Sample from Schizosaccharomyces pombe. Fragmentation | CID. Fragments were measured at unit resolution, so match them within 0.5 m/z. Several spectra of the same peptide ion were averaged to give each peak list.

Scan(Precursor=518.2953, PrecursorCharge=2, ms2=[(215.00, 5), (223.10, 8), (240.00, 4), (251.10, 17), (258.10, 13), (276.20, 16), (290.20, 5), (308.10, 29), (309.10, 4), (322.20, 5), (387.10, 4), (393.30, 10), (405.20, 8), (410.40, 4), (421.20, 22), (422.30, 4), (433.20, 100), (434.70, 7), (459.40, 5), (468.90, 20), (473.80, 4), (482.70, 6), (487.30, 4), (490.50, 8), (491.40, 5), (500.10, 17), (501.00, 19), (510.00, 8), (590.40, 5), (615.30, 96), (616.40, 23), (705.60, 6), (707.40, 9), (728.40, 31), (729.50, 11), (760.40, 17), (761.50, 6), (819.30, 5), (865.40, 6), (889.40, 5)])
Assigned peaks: 258.10 y2-H2O, 276.20 y2, 290.20 b3-H2O, 308.10 b3, 387.10 y3-H2O, 405.20 y3, 421.20 b4, 422.30 b4 M+1, 433.20 y7++, 468.90 y8++, 615.30 y5, 616.40 y5 M+1, 728.40 y6, 729.50 y6 M+1, 760.40 b7, 761.50 b7 M+1, 865.40 y7, 889.40 b8
Sequences that fit:
1. VAHIPIEEK 99%
Modifications: none
Monoisotopic mass: 1034.5760 Da
Matched intensity: 72%
Species: Schizosaccharomyces pombe
Residues whose order the peaks leave open: P5-I6